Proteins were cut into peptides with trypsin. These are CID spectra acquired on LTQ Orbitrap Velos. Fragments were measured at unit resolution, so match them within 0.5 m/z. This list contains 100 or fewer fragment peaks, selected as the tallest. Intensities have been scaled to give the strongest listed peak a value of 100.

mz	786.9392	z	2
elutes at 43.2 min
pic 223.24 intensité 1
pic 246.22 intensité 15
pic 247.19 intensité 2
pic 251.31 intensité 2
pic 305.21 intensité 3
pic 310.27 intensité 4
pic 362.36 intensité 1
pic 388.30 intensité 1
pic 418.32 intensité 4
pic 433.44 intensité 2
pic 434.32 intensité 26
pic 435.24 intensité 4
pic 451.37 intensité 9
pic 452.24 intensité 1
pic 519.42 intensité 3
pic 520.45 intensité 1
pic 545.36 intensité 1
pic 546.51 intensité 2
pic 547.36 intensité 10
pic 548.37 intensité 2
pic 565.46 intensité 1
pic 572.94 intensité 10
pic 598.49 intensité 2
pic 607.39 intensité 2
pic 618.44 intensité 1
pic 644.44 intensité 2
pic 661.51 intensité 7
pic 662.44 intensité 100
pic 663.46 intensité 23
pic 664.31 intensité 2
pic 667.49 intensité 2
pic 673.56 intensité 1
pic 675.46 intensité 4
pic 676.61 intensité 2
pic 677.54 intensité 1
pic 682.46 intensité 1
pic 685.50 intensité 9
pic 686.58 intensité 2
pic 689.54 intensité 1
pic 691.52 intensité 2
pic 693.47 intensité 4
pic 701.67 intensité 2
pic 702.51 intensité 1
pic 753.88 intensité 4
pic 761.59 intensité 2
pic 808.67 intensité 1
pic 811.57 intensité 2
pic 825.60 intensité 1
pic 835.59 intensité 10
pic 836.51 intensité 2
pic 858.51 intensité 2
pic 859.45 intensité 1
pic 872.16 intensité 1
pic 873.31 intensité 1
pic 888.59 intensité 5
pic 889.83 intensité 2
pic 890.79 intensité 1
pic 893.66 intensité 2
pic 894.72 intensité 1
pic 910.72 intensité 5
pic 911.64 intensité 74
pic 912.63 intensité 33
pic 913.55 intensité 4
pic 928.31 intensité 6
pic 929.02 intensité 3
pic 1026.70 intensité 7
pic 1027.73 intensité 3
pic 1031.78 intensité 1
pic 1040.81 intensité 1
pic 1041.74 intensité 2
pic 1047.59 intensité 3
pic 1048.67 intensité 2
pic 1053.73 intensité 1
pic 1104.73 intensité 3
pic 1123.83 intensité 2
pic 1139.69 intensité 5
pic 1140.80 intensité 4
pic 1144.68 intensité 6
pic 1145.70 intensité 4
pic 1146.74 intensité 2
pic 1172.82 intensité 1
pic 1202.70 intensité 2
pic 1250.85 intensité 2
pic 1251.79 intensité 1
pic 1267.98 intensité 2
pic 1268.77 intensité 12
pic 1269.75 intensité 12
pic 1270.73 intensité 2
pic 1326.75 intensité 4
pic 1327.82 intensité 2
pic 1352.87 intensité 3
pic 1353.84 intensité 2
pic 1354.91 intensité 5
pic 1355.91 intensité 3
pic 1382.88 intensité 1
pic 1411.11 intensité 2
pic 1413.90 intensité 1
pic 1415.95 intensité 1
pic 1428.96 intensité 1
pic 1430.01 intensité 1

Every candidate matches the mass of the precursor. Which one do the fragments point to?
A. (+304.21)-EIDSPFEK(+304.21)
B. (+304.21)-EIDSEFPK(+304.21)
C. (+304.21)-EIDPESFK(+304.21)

The answer is C, (+304.21)-EIDPESFK(+304.21). For the b and y ions, the match counts are 7 for A, 8 for B and 10 for C.

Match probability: 98%
Fragment annotation:
  433.44 y1-H2O
  434.32 b1
  435.24 b1 13C
  451.37 y1
  452.24 y1 13C
  519.42 a2
  547.36 b2
  548.37 b2 13C
  598.49 y2
  662.44 b3
  663.46 b3 13C
  685.50 y3
  686.58 y3 13C
  888.59 b5
  893.66 y5-H2O
  894.72 y5-H2O 13C
  911.64 y5
  912.63 y5 13C
  1026.70 y6
  1027.73 y6 13C
  1104.73 b7-H2O
  1139.69 y7
  1140.80 y7 13C